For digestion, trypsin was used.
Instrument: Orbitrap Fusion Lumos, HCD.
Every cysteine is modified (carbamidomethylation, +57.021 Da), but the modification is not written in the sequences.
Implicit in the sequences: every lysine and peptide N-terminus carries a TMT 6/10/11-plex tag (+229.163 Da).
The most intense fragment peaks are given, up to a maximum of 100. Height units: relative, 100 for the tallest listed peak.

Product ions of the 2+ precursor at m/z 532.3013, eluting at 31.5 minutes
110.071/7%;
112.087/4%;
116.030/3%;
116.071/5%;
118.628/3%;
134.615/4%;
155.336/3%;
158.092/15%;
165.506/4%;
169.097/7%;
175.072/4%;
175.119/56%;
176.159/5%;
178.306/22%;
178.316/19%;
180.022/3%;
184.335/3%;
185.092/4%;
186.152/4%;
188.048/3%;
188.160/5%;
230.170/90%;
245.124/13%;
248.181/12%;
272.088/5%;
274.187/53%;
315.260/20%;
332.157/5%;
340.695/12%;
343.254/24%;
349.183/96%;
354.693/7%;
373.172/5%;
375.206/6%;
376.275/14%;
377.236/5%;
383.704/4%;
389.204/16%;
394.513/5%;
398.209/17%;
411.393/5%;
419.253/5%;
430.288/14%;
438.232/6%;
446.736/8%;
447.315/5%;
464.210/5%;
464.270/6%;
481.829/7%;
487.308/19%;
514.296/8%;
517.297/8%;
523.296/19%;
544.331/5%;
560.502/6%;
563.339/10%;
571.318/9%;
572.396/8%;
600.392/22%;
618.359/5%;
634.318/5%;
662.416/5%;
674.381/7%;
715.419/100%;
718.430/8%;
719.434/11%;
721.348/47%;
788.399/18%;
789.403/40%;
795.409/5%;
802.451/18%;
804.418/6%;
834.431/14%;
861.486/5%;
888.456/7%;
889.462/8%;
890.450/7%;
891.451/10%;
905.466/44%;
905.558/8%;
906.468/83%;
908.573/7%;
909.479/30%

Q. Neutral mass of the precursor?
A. 1062.588 Da, the result of (m/z minus 1.00728) times 2.

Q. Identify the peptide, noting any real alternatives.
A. ISGLDSSR
Confidence: 0.99
Next best: n/a

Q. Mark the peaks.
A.
112.087 → immonium R-NH3
158.092 → y1-NH3
175.119 → y1
230.170 → tag ion
245.124 → y2-NH3
315.260 → a1
332.157 → y3-NH3
343.254 → b1
349.183 → y3
373.172 → internal-SGLD
430.288 → b2
464.210 → y4
487.308 → b3
523.296 → parent-H2O(2+)
572.396 → a4
600.392 → b4
634.318 → y6
715.419 → b5
721.348 → y7
802.451 → b6

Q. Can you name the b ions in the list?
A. b1, b2, b3, b4, b5 and b6.

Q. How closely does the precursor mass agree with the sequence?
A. Compared with the calculated m/z (532.3009), the error amounts to +0.8 ppm.